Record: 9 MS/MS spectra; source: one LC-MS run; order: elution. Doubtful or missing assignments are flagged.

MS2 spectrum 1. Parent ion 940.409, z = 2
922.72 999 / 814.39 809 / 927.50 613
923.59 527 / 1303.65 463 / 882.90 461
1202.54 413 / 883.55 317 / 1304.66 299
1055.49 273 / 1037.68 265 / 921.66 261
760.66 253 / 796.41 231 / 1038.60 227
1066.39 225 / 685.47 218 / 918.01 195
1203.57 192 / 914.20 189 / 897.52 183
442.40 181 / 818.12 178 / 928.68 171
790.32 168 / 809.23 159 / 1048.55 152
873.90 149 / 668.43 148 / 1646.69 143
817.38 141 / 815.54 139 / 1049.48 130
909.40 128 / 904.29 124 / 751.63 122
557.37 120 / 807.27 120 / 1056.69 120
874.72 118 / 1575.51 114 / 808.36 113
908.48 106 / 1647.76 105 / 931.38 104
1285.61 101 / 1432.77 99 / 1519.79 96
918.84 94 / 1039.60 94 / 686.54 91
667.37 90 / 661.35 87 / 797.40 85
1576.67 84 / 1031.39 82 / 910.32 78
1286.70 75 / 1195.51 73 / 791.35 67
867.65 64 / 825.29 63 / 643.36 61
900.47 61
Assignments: 442.40 (y4+), 557.37 (y5+), 643.36 (y11-H2O++), 661.35 (b6-NH3+), 667.37 (y6-H2O+), 685.47 (y6+), 686.54 (y6+ isotope), 760.66 (y13++), 796.41 (y7-H2O+), 797.40 (y7-H2O+ isotope), 807.27 (b7-H2O+), 814.39 (y7+), 815.54 (y7+ isotope), 817.38 (y14++), 825.29 (b7+), 867.65 (b15++), 882.90 (y15++), 909.40 (y8-H2O+), 910.32 (y8-H2O+ isotope), 927.50 (y8+), 928.68 (y8+ isotope), 931.38 (p-H2O++), 1048.55 (b9-H2O+), 1055.49 (y9+), 1056.69 (y9+ isotope), 1066.39 (b9+), 1195.51 (b10+), 1202.54 (y10+), 1203.57 (y10+ isotope), 1285.61 (y11-H2O+), 1303.65 (y11+), 1304.66 (y11+ isotope), 1432.77 (y12+), 1519.79 (y13+), 1575.51 (b13+), 1576.67 (b13+ isotope), 1646.69 (b14+), 1647.76 (b14+ isotope)
Candidates, best first:
- DMNSETFQIEQDHASK | almost certain
Chemical formula: C77H118N22O31S | Theoretical neutral mass: 1878.8054 Da | Bond coverage: 15 of 15 | Neutral mass: 1878.803 Da

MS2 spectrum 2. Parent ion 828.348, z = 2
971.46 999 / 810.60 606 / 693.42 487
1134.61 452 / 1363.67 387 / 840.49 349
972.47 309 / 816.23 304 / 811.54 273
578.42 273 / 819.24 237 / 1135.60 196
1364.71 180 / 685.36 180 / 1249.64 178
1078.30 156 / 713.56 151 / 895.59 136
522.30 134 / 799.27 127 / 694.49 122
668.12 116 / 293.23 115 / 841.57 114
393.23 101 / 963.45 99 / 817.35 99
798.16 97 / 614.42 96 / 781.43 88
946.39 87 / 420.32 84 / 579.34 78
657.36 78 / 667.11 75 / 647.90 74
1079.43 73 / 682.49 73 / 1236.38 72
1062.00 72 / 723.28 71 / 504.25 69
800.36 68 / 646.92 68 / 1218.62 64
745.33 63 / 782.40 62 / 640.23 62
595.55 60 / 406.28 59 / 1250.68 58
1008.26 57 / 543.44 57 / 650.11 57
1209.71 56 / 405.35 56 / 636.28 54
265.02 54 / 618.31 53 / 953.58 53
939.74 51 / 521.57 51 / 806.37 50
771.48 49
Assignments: 293.23 (b2+), 420.32 (y4+), 504.25 (b4-H2O+), 521.57 (y5+), 522.30 (b4+), 578.42 (y6+), 579.34 (y6+ isotope), 657.36 (a5+), 682.49 (y12++), 685.36 (b5+), 693.42 (y7+), 694.49 (y7+ isotope), 799.27 (b6-NH3+), 800.36 (b6-NH3+ isotope), 816.23 (b6+), 817.35 (b6+ isotope), 819.24 (p-H2O++), 840.49 (y8+), 841.57 (y8+ isotope), 946.39 (b7-NH3+), 953.58 (y9-H2O+), 963.45 (b7+), 971.46 (y9+), 972.47 (y9+ isotope), 1134.61 (y10+), 1135.60 (y10+ isotope), 1218.62 (b10-H2O+), 1249.64 (y11+), 1250.68 (y11+ isotope), 1363.67 (y12+), 1364.71 (y12+ isotope)
Candidates, best first:
- YENDYMFDGTTTAK | almost certain
Chemical formula: C72H102N16O27S | Theoretical neutral mass: 1654.6821 Da | Bond coverage: 9 of 13 | Neutral mass: 1654.681 Da

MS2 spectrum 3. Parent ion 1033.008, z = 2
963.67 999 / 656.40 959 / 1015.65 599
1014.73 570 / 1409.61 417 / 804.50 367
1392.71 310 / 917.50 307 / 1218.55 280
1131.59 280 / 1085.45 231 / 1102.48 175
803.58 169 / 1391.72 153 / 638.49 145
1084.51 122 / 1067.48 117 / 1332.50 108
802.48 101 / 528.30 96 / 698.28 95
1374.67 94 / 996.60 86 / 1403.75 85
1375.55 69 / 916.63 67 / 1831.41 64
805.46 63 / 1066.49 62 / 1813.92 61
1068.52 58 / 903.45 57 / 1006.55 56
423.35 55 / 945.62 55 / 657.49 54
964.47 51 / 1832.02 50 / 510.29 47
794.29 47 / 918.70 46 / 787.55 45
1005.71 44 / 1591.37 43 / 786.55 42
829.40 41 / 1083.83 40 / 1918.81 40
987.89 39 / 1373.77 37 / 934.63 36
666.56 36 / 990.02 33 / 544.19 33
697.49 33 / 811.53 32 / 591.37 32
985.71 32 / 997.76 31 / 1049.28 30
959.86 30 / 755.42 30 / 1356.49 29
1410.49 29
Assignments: 544.19 (b5-NH3+), 656.40 (y6+), 657.49 (y6+ isotope), 829.40 (b8-H2O+), 945.62 (y9-H2O+), 963.67 (y9+), 1084.51 (b11-H2O+), 1085.45 (b11-NH3+), 1102.48 (b11+), 1131.59 (y11+), 1218.55 (y12+), 1332.50 (y13+), 1391.72 (b14-H2O+), 1392.71 (b14-NH3+), 1403.75 (y14+), 1409.61 (b14+), 1410.49 (b14+ isotope), 1813.92 (b18-H2O+), 1918.81 (b19+)
Candidates, best first:
- QTEDSTANSPAPPLPPLDSK | almost certain
Chemical formula: C88H141N23O34 | Theoretical neutral mass: 2064.0011 Da | Bond coverage: 7 of 19 | Neutral mass: 2064.001 Da

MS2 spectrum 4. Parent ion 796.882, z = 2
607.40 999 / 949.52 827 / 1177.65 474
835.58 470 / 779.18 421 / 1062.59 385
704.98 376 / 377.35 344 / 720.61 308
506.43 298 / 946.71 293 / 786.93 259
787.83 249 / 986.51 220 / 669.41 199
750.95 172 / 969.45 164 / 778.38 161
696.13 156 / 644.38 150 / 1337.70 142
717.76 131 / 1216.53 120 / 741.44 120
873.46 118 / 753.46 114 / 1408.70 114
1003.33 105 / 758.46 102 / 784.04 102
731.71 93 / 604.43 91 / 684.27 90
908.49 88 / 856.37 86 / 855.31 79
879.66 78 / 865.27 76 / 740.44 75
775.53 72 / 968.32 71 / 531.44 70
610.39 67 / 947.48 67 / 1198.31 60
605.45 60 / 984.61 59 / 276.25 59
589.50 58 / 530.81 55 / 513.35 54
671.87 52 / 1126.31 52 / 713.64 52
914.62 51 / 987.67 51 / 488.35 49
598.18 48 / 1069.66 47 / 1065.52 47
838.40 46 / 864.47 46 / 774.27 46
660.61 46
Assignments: 276.25 (y2+), 377.35 (y3+), 488.35 (y4-H2O+), 506.43 (y4+), 513.35 (b5-H2O+), 531.44 (b5+), 607.40 (y5+), 644.38 (b6+), 669.41 (y11++), 696.13 (y12-H2O++), 704.98 (y12++), 720.61 (y6+), 741.44 (b7-NH3+), 758.46 (b7+), 835.58 (y7+), 855.31 (b8-H2O+), 856.37 (b8-NH3+), 873.46 (b8+), 949.52 (y8+), 969.45 (b9-NH3+), 986.51 (b9+), 987.67 (b9+ isotope), 1062.59 (y9+), 1069.66 (b10-H2O+), 1177.65 (y10+), 1216.53 (b11+), 1337.70 (y11+), 1408.70 (y12+)
Candidates, best first:
- LAAC[Carbamidomethyl]DLNDITETTR | almost certain
Chemical formula: C64H109N19O26S | Theoretical neutral mass: 1591.7512 Da | Bond coverage: 11 of 13 | Neutral mass: 1591.749 Da

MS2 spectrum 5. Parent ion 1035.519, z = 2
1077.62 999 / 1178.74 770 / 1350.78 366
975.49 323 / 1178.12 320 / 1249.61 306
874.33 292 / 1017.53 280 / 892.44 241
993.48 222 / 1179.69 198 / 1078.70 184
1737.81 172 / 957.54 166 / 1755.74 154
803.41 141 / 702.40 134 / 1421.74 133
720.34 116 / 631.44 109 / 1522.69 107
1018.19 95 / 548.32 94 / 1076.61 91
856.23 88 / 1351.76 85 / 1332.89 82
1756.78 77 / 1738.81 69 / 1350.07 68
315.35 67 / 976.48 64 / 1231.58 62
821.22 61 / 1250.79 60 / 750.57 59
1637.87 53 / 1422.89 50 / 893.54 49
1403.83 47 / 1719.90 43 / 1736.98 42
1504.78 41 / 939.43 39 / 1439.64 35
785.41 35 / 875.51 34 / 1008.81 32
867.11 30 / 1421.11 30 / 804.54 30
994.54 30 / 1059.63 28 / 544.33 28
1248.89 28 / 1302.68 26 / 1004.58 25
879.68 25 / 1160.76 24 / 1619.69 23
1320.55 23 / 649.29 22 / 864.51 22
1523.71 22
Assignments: no ion series assigned
Candidates, best first: no confident match
Neutral mass: 2069.023 Da

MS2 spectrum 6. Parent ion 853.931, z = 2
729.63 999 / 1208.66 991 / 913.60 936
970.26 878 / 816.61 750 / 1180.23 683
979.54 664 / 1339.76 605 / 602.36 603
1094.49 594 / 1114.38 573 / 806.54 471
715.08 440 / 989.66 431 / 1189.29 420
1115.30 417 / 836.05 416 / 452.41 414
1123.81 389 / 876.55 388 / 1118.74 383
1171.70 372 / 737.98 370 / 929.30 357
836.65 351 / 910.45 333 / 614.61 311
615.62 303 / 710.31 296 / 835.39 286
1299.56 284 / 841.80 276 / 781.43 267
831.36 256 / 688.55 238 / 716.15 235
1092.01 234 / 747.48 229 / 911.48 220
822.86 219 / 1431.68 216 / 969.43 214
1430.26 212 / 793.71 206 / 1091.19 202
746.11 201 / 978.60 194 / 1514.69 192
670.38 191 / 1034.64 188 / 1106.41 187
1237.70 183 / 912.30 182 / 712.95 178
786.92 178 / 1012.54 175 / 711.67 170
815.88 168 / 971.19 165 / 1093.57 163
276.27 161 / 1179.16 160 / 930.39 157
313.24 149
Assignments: 614.61 (y5+), 688.55 (y11++), 729.63 (y6+), 746.11 (y12++), 831.36 (b7+), 876.55 (y7+), 978.60 (b8+), 989.66 (y8+), 1093.57 (b9+), 1118.74 (y9+), 1514.69 (b13-H2O+)
Candidates, best first:
- TDDEKEIFDQIVVR | almost certain
Chemical formula: C74H119N19O27 | Theoretical neutral mass: 1705.8523 Da | Bond coverage: 7 of 13 | Neutral mass: 1705.847 Da

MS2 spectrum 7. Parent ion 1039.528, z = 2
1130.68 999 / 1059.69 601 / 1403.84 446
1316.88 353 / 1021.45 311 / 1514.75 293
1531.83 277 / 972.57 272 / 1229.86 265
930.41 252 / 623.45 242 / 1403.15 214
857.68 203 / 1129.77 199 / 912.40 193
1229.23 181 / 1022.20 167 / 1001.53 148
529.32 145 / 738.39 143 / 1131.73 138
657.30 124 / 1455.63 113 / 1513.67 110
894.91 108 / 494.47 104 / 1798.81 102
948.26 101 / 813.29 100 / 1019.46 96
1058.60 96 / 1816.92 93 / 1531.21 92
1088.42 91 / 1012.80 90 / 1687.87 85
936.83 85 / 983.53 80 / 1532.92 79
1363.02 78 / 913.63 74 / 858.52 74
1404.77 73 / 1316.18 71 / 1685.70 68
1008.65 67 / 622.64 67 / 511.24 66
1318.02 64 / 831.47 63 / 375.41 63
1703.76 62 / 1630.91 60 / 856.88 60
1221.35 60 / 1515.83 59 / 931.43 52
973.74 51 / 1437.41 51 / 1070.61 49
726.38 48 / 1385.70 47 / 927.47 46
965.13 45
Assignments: no ion series assigned
Candidates, best first: no peptide assigned
Neutral mass: 2077.041 Da

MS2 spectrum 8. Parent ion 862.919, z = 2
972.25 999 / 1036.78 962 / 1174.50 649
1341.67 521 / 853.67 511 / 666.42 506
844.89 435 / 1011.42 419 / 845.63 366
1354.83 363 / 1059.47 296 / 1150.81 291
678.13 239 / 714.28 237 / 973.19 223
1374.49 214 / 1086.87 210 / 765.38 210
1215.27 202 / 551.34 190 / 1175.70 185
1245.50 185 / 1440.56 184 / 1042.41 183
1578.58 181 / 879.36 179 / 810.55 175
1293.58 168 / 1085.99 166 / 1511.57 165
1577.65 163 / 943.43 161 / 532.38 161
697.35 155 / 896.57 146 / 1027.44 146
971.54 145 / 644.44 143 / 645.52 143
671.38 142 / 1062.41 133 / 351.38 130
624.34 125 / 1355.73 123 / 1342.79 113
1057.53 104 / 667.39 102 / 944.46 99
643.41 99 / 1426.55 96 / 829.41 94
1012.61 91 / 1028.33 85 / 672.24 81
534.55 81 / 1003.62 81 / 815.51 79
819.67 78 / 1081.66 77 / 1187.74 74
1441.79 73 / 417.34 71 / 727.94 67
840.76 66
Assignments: no ion series assigned
Candidates, best first: unidentified
Neutral mass: 1723.823 Da

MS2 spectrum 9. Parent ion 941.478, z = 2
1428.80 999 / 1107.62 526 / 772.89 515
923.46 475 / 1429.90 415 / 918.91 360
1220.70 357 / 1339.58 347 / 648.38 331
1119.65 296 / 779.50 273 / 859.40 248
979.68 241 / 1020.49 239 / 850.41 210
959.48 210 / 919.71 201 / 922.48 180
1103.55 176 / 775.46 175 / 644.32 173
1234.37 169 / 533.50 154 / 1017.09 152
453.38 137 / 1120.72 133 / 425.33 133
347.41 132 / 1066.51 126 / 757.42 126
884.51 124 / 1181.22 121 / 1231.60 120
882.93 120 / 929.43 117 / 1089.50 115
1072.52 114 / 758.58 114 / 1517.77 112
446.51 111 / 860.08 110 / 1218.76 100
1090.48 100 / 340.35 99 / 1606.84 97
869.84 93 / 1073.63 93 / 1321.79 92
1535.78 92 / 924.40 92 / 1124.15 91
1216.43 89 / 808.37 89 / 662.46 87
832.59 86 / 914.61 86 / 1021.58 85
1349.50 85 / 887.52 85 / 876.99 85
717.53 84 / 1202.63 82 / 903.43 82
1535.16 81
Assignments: no ion series assigned
Candidates, best first: not identified
Neutral mass: 1880.941 Da

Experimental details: The analysed material came from Saccharomyces cerevisiae. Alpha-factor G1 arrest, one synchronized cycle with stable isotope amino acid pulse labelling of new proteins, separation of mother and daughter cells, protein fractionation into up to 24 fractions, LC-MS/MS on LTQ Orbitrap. The sample: material: mother cells; treatment: alpha-factor synchronization; time: one cell cycle after G1 release; fraction: fraction 2. Peptides were produced with trypsin as the protease. For these measurements the instrument was LTQ Orbitrap. Fragment masses are of low resolution, good to about 0.5 m/z.